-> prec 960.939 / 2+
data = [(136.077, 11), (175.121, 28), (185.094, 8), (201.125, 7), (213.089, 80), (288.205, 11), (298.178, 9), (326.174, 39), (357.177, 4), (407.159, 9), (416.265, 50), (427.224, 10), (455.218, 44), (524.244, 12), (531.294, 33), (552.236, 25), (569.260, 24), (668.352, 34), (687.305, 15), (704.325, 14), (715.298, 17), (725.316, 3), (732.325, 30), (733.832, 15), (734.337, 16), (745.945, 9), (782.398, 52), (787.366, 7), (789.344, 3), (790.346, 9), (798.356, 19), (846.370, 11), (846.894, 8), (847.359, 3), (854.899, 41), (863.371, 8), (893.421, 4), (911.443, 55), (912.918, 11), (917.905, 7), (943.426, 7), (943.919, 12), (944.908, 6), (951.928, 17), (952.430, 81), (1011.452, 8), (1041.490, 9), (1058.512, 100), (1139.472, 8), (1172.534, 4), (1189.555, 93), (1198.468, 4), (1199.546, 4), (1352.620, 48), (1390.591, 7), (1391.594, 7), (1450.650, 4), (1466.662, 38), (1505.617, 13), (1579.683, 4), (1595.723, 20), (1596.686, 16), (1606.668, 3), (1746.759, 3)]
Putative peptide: PDIENYMFENHDQLR - high
Molecular formula: C83H121N23O28S; Calculated mass: 1919.8472 Da; Protein's organism: Homo sapiens; Residues the ladder does not order: P1-D2
Assigned peaks:
m/z 1058.512: y8
m/z 1189.555: y9
m/z 952.430: p-17^2+
m/z 213.089: b2
m/z 911.443: y7
m/z 782.398: y6
m/z 416.265: y3
m/z 1352.620: y10
m/z 455.218: b4
m/z 854.899: y13^2+
m/z 326.174: b3
m/z 1466.662: y11
m/z 668.352: y5
m/z 531.294: y4
m/z 732.325: b6
m/z 175.121: y1
m/z 552.236: b5-17
m/z 569.260: b5
m/z 798.356: y12^2+
m/z 951.928: p-18^2+
m/z 715.298: b6-17
m/z 734.337: y11^2+ isotope
m/z 733.832: y11^2+
m/z 1505.617: b12
m/z 288.205: y2
m/z 136.077: immonium Y
m/z 427.224: a4
m/z 298.178: a3
m/z 407.159: internal-ENY
m/z 1041.490: y8-17
m/z 863.371: b7
m/z 185.094: a2
m/z 1139.472: b9
m/z 1391.594: b11 isotope
m/z 1390.591: b11
m/z 1172.534: y9-17
m/z 789.344: y12-18^2+
m/z 725.316: y11-17^2+
m/z 1746.759: b14

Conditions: Sample origin: Homo sapiens. Fragmented using HCD.